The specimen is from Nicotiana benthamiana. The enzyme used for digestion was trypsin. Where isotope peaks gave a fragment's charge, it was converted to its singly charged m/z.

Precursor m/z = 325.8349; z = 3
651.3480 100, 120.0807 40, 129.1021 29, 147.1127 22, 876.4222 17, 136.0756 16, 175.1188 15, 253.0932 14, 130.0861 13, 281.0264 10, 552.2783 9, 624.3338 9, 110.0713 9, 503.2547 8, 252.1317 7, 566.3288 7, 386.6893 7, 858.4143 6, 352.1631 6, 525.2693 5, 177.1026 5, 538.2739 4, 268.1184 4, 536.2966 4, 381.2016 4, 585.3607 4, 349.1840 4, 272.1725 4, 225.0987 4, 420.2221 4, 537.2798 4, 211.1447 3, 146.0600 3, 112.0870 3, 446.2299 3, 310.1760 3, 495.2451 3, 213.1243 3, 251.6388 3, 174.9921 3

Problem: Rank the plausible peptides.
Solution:
1) VDHVTNYK (confidence 99%)

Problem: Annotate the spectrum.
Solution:
  147.1127 y1+
  310.1760 y2+
  525.2693 y4+
  624.3338 y5+
  381.2016 y6++
  876.4222 y7+
  352.1631 b3+
  552.2783 b5+
  129.1021 y1-H2O+
  130.0861 y1-NH3+
  858.4143 y7-H2O+
  110.0713 imm. H
  136.0756 imm. Y

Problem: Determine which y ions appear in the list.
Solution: y1, y2, y4, y5, y6 and y7.

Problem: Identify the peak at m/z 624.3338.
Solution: Peak m/z 624.3338 -> y5+: the last 5 residues (VTNYK), charge 1+.

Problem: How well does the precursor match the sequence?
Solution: The computed m/z is 325.8347; the error is therefore +0.7 ppm.

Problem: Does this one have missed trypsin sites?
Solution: No missed cleavages.